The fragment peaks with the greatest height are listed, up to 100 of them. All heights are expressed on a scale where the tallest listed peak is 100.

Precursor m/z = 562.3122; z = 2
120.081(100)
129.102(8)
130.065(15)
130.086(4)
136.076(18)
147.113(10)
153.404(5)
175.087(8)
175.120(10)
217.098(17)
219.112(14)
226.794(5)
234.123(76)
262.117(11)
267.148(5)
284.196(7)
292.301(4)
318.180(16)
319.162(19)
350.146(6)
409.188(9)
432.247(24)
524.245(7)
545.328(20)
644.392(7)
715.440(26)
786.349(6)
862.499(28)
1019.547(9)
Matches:
1. NFFAVILGDK, 99%
Modified residues: none
Intensity explained: 77%
Bond coverage: 8 of 9
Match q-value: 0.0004
Measured neutral mass: 1122.610 Da
Labelled peaks: 120.081 [imm. F], 234.123 [a2], 862.499 [b8], 715.440 [y7], 432.247 [y4], 545.328 [y5], 319.162 [y3], 318.180 [internal FAV], 219.112 [internal FA], 262.117 [b2], 147.113 [y1], 409.188 [b3], 129.102 [y1-H2O], 284.196 [internal AVI], 644.392 [y6], 130.086 [y1-NH3]

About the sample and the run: Sample from Olea europaea subsp. europaea. The study develops a workflow to analyse proteins and metabolites secreted by olive embryogenic cultures into their liquid conditioned medium, to explore factors affecting somatic embryogenesis competence. Secreted proteins were concentrated by lyophilization, precipitated, and identified by LC-MS/MS, while metabolites were profiled by NMR against fresh control medium. Sample details: strain: cultivar Galega vulgar, embryogenic line; material: conditioned culture medium (secretome). Proteins were subjected to digestion with trypsin. The instrument in this experiment was Orbitrap Exploris 240.